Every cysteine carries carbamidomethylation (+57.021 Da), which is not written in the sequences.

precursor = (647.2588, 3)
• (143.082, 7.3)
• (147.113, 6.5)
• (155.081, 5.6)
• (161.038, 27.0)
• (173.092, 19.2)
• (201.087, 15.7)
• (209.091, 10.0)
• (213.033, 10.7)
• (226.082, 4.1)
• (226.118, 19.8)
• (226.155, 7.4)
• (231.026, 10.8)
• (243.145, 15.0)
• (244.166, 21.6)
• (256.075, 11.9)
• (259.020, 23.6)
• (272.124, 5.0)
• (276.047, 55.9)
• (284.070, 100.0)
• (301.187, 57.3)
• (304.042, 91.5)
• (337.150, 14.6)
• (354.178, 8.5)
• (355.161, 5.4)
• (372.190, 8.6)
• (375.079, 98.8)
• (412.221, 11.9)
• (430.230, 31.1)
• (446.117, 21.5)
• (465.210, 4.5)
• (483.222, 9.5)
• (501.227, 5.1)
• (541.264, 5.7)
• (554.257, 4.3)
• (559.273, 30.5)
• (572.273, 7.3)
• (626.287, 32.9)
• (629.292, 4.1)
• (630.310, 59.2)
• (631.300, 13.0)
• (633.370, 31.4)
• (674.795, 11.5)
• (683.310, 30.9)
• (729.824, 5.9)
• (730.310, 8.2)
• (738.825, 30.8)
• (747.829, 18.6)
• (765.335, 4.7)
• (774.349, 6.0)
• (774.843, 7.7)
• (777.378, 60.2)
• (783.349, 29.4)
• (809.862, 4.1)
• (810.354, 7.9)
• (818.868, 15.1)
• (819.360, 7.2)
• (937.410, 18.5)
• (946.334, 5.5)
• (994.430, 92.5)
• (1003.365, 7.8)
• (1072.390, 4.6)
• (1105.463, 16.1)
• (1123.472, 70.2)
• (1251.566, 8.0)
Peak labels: none
Peptide matches: no peptide assigned

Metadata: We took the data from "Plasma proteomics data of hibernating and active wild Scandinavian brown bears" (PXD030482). Biological source: Ursus arctos arctos. Conditions of this sample: material: blood plasma (EDTA); extract: 50K MWCO filter permeate. Peptides were generated by digestion with trypsin. These are HCD spectra acquired on Q Exactive HF.